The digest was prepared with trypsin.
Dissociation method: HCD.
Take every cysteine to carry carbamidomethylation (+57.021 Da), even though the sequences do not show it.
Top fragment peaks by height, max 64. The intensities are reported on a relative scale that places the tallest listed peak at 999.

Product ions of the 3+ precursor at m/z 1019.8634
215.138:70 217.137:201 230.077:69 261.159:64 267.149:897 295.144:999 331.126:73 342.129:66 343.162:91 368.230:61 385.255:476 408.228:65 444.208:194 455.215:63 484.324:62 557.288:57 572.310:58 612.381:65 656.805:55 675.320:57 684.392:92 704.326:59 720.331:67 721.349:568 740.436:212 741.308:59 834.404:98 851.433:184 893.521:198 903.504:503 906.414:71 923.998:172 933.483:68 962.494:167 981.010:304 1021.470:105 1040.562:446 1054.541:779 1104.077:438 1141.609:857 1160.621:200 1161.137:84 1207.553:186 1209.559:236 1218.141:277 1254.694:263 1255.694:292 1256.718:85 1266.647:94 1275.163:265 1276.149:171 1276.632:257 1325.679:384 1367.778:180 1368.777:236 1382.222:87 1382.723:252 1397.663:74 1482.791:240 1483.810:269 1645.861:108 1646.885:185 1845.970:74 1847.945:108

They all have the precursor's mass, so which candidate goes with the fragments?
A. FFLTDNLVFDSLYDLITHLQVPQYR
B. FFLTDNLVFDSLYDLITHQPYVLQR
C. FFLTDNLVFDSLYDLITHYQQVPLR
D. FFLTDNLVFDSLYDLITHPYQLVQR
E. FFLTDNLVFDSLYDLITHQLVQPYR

C
Counting the matched b and y ions gives 19 for A, 19 for B, 23 for C, 19 for D and 19 for E.

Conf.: 99%
Assigned peaks: b2 = 295.144, a2 = 267.149, y9 = 1141.609, y17^2 = 1054.541, y7 = 903.504, y3 = 385.255, y8 = 1040.562, y18^2 = 1104.077, y22^2 = 1325.679, y16^2 = 981.010, y10 M+1 = 1255.694, y21^2 = 1275.163, y10 = 1254.694, y23^2 M+1 = 1382.723, y12 = 1482.791, y11 M+1 = 1368.777, y6 = 740.436, y19^2 = 1160.621, internal LTDN = 444.208, b7 = 851.433, y11 = 1367.778, y13 = 1645.861, b7-NH3 = 834.404, y21-NH3^2 = 1266.647, y11^2 = 684.392, internal DNL = 343.162, y23^2 = 1382.222, y15 = 1845.970, internal TDN = 331.126, internal LT = 215.138, internal DN = 230.077, b6-H2O = 720.331, b3 = 408.228, y5 = 612.381, internal FL = 261.159, y4 = 484.324, y3-NH3 = 368.230